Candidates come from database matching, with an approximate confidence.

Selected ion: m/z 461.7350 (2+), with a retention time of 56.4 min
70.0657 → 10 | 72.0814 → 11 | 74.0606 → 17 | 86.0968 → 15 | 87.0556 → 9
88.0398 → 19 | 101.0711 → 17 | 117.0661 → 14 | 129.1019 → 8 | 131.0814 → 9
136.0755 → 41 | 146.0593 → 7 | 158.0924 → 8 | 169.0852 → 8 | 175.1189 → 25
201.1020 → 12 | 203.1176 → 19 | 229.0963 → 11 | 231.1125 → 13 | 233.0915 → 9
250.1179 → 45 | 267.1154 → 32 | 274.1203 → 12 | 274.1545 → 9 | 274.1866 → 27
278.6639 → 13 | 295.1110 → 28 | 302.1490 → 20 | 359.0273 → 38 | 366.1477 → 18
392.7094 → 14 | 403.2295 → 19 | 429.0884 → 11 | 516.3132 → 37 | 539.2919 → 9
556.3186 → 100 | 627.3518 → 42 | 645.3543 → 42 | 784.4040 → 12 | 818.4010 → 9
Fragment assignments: 72.0814 V immonium, 86.0968 L/I immonium, 87.0556 a1, 136.0755 Y immonium, 158.0924 y1-NH3, 175.1189 y1, 250.1179 a2, 274.1866 y2, 403.2295 y3, 516.3132 y4, 645.3543 y5
Candidate: NYEIEVR
Est. probability: 99%
Modified residues: none
Mass error: -0.2 ppm
Matched intensity: 34%
Source protein: Ubiquitin fusion degradation protein (CHLRE_14g613350v5, A0A2K3CXE6)
Organism: Chlamydomonas reinhardtii
Observed mass: 921.455 Da
Residues whose order the peaks leave open: N1-Y2

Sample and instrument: The origin of the sample is Chlamydomonas reinhardtii. Sample details: material: soluble secretome of mating gametes; extract: SDS-PAGE gel slice, tryptic digest. Digestion of the proteins employed trypsin. The instrument was Orbitrap Fusion.